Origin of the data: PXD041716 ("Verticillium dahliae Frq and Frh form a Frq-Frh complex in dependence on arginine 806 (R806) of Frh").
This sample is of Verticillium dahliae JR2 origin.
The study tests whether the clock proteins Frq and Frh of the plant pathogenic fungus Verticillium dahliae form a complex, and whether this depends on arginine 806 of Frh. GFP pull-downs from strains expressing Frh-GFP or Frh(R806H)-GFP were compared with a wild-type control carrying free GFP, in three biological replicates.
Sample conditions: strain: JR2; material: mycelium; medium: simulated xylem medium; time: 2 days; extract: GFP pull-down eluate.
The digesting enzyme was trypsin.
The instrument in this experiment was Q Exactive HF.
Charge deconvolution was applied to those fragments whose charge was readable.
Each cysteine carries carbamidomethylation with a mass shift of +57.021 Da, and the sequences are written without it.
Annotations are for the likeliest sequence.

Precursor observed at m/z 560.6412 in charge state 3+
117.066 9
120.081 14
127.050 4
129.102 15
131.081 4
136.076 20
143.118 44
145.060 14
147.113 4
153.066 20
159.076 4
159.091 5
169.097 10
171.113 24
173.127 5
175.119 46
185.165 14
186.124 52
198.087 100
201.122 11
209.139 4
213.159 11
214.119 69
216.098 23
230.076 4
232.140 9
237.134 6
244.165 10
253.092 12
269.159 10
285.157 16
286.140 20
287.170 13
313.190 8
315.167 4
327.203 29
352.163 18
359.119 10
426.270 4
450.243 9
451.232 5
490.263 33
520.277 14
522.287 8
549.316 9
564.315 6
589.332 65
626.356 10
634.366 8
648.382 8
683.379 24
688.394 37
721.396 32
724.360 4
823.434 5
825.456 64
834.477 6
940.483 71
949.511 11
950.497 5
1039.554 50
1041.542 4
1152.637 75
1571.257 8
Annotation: 117.066 = a2, 127.050 = b2-H2O, 131.081 = int SA-CO, 143.118 = int AV-CO, 145.060 = b2, 159.076 = int SA, 171.113 = int AV, 173.127 = int SI-CO, 175.119 = y1, 185.165 = int VL-CO, 186.124 = int VN-CO, 198.087 = b3-H2O, 201.122 = int SI, 209.139 = int HV-CO, 213.159 = int VL, 214.119 = int VN, 216.098 = b3, 237.134 = int HV, 253.092 = int DH, 285.157 = int AVN, 287.170 = a4, 313.190 = int VNV, 315.167 = b4, 327.203 = int NVL, 352.163 = int VDH, 426.270 = int VNVL, 451.232 = int VDHV, 490.263 = y4, 520.277 = y9^2, 589.332 = y5, 626.356 = y11^2, 683.379 = y12^2, 688.394 = y6, 825.456 = y7, 940.483 = y8, 1039.554 = y9, 1152.637 = y10
ID: GSAVNVLVDHVVSIDR
Reliability: 99%
Lower-ranked matches: none
Elemental formula: C72H122N22O24 | Error: +0.9 ppm | Share of listed intensity explained: 78% | Bond coverage: 12 of 15 | Protein: Clathrin heavy chain (BJF96_g10103, A0A2J8E1J3) | Observed mass: 1678.902 Da | Residues whose order the peaks leave open: G1-S2, S13-D15